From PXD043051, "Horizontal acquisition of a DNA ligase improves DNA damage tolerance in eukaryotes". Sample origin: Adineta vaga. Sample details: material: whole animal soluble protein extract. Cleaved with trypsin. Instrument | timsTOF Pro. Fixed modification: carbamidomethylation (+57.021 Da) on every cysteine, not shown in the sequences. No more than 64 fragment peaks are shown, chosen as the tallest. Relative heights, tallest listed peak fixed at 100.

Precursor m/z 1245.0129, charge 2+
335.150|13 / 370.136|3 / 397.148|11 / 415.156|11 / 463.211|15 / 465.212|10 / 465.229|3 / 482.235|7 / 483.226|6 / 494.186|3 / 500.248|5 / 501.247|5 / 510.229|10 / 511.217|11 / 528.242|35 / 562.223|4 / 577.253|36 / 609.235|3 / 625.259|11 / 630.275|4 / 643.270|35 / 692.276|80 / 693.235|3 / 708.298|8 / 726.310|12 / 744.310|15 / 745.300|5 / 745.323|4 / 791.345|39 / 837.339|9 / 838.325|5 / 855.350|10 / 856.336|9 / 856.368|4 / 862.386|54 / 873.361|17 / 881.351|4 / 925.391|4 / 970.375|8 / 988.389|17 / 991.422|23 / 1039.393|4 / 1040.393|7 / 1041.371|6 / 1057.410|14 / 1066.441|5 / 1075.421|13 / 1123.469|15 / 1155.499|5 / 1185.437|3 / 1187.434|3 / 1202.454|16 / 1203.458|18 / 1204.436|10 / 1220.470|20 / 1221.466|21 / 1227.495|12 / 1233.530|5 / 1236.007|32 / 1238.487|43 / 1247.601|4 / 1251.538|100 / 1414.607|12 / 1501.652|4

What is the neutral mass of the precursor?
2488.011 Da, from (m/z − 1.00728) × 2.

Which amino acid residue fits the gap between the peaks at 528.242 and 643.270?
The gap equals 115.028 and corresponds to aspartate (D), which has a residue mass of 115.027.

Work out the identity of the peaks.
335.15 y2; 463.21 y3; 577.25 y4; 692.28 y5; 791.35 y6; 862.39 y7; 991.42 y8; 1251.54 y10; 1414.61 y11; 1501.65 y12; 1066.44 y18²⁺; 1123.47 y19²⁺; 415.16 b4; 528.24 b5; 643.27 b6; 744.31 b7; 873.36 b8; 988.39 b9; 1075.42 b10; 1238.49 b11; 1233.53 y10-H2O; 397.15 b4-H2O; 510.23 b5-H2O; 511.22 b5-NH3; 625.26 b6-H2O; 726.31 b7-H2O; 855.35 b8-H2O; 856.34 b8-NH3; 970.38 b9-H2O; 1057.41 b10-H2O; 1220.47 b11-H2O; 1221.47 b11-NH3; 500.25 a5; 1236.01 parent-H2O²⁺

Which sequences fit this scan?
ENNGIDTEDSYPYEAVDNQCR (99%)

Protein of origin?
G-protein coupled receptors family 1 profile domain-containing protein (XAT740_LOCUS3026, A0A813SUJ6, Adineta ricciae), residues 195 to 215 (not unique: other genes encoding it, 5).

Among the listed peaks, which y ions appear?
y2, y3, y4, y5, y6, y7, y8, y10, y11, y12, y18 and y19.